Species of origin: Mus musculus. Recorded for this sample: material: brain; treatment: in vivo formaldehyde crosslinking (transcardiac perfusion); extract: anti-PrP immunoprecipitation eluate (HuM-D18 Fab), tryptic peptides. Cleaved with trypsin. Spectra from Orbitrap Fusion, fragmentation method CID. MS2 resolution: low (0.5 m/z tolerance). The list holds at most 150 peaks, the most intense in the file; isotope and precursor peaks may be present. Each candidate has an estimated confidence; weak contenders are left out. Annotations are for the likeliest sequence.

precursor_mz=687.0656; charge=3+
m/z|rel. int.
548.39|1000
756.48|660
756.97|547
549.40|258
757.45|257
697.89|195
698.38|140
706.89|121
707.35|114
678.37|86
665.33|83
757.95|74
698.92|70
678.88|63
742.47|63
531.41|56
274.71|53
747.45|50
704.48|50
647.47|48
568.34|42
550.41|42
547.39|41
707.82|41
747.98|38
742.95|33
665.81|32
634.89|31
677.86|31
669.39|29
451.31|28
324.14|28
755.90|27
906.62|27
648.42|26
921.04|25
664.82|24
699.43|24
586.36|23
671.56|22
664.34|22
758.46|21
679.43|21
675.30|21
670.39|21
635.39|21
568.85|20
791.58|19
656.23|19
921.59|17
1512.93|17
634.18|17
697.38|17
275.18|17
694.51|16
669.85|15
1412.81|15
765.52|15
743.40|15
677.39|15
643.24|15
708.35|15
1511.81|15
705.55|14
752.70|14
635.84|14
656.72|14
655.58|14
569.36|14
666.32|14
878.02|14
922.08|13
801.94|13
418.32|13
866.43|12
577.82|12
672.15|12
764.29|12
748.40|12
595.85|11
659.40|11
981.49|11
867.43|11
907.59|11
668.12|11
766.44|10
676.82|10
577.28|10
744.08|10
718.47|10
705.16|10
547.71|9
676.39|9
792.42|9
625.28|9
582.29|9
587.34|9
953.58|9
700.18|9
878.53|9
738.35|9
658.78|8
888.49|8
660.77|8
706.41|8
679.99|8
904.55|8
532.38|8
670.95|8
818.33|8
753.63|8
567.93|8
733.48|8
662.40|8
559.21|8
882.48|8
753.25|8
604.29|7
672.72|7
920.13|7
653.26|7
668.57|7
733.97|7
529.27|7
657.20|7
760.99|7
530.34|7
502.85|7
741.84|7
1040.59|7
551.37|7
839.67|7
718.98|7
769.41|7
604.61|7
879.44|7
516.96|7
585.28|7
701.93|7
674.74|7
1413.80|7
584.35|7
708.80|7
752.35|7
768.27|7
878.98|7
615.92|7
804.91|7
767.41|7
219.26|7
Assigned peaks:
| m/z | ion |
|---|---|
| 274.71 | y(2)++ |
| 324.14 | y(3)++ |
| 451.31 | y(1) |
| 548.39 | y(2) |
| 549.40 | y(2) isotope |
| 568.34 | b(8)-H2O++ |
| 634.89 | b(9)++ |
| 647.47 | y(3) |
| 648.42 | y(3) isotope |
| 669.39 | b(10)-H2O++ |
| 678.37 | b(10)++ |
| 697.89 | b(11)-H2O++ |
| 704.48 | y(4) |
| 706.89 | b(11)++ |
| 756.48 | b(12)++ |
| 906.62 | y(6) |
| 907.59 | y(6) isotope |
Top candidate: [+304.2054]-LIYATSSLDSGVPK[+304.2054] (confident)
Modifications: an iTRAQ 8-plex tag on the N-terminus and an iTRAQ 8-plex tag on K14 | Precursor error: -3.5 ppm | Matched intensity: 47% | Observed mass: 2058.175 Da